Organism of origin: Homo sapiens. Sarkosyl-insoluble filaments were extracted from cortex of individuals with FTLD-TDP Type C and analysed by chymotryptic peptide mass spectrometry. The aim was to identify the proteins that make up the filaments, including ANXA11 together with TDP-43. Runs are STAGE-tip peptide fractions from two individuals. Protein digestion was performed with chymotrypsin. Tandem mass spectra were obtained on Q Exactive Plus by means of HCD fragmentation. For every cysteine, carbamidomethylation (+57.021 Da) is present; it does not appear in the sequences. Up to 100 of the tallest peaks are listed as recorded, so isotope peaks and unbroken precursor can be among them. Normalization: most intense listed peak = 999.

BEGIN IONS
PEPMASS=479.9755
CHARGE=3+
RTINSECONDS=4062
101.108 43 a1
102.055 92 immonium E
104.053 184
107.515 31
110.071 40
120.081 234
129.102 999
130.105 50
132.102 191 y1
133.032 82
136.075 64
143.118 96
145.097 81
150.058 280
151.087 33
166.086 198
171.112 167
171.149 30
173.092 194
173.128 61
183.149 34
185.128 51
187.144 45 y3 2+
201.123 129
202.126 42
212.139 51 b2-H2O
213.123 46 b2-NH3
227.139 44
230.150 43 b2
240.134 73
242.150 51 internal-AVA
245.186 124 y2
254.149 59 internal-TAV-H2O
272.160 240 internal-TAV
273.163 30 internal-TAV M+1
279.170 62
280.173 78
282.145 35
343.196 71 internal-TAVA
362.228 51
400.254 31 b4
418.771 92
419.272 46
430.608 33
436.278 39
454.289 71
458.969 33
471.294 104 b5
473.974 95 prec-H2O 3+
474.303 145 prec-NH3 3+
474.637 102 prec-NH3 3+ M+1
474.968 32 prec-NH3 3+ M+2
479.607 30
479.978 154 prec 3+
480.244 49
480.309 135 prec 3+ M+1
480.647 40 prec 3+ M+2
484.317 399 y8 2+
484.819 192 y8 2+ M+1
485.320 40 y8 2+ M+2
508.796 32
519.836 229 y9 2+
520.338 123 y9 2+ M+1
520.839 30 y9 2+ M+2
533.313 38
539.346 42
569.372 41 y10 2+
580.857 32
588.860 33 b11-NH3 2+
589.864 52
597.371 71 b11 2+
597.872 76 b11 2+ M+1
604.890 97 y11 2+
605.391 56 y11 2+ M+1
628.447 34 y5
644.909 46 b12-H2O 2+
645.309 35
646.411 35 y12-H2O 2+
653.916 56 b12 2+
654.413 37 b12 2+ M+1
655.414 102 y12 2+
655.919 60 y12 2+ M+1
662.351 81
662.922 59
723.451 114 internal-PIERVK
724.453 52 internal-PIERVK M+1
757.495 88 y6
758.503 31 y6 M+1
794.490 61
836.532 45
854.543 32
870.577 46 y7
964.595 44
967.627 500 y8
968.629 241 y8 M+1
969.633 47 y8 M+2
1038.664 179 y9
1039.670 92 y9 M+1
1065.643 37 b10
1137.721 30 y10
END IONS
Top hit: KTAVAPIERVKLL
Confidence: 0.99
Elemental formula: C66H120N18O17 | Share of listed intensity explained: 54% | Precursor neutral mass: 1436.905 Da | Order not shown by the fragments: R9-V10